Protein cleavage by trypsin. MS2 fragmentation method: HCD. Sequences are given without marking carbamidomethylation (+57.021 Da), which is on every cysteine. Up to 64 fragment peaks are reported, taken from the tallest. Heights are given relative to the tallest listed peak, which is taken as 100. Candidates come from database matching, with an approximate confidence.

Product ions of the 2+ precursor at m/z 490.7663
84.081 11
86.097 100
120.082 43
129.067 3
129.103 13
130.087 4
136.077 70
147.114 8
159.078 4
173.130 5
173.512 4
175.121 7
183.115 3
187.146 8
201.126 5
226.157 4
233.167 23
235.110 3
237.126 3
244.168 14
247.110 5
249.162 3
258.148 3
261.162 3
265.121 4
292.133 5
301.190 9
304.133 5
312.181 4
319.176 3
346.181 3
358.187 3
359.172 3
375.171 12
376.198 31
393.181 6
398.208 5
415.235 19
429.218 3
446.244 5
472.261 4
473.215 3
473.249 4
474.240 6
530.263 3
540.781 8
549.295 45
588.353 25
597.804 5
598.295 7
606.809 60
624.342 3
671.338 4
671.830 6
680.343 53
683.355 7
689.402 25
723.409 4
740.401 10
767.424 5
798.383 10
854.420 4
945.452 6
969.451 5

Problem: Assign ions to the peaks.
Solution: [(175.121, "y1"), (319.176, "y3"), (376.198, "y4"), (588.353, "y6"), (689.402, "y7"), (129.067, "b2"), (292.133, "b3"), (393.181, "b4"), (358.187, "y4-H2O"), (359.172, "y4-NH3"), (472.261, "y5-NH3"), (446.244, "y9-H2O 2+"), (375.171, "b4-H2O"), (474.240, "b5-H2O"), (258.148, "int. IGS"), (86.097, "immonium L/I"), (136.077, "immonium Y")]

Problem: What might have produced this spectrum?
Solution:
1) AGYTVIGSGR 0.99

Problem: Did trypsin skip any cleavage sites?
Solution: Zero missed sites.

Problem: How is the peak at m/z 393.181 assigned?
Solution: What appears at m/z 393.181 is b4, namely the first 4 residues (AGYT), charge 1+.

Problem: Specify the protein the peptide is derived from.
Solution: NADPH-dependent aldehyde reductase ARI1 (ARI1, P53111), residues 27 to 36.

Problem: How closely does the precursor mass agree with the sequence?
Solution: Error in ppm: +9.5 (calculated m/z 490.7616).